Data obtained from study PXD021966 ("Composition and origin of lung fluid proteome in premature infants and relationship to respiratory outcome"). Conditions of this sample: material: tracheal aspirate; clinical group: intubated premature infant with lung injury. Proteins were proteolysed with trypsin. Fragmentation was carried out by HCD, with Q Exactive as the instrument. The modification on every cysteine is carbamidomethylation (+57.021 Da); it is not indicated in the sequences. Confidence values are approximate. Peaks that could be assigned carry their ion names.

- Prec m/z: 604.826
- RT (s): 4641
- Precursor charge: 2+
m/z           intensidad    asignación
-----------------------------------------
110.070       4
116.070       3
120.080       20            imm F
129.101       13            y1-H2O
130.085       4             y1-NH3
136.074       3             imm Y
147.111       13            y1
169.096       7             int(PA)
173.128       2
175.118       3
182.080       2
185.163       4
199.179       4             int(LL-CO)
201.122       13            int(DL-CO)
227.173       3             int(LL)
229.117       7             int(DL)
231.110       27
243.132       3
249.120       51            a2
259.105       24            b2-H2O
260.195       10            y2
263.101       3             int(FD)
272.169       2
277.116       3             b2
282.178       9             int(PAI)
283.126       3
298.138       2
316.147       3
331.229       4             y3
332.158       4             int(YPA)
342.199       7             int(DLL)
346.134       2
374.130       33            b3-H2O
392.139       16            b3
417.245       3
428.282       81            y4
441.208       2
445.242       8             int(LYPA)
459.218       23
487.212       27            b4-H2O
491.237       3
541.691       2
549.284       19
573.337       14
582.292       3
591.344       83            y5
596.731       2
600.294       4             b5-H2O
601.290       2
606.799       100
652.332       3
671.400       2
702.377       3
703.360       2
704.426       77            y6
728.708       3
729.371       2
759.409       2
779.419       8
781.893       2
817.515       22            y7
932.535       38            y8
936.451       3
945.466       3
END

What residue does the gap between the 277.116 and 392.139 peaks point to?
The observed gap, 115.023, agrees with the residue mass of aspartate (D), 115.027.

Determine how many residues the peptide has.
10 residues in total.

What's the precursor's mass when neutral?
1207.637 Da, calculated as (m/z − 1.00728) × 2.

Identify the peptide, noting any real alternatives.
EFDLLYPAIK - 99%

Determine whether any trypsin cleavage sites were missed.
Count: 0.

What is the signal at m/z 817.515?
The peak at m/z 817.515 comes from y7, that is, the last 7 residues (LLYPAIK), charge 1+.

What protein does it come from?
BPI fold-containing family B member 1 (BPIFB1, Q8TDL5), residues 231 to 240.

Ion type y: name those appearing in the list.
y1, y2, y3, y4, y5, y6, y7 and y8.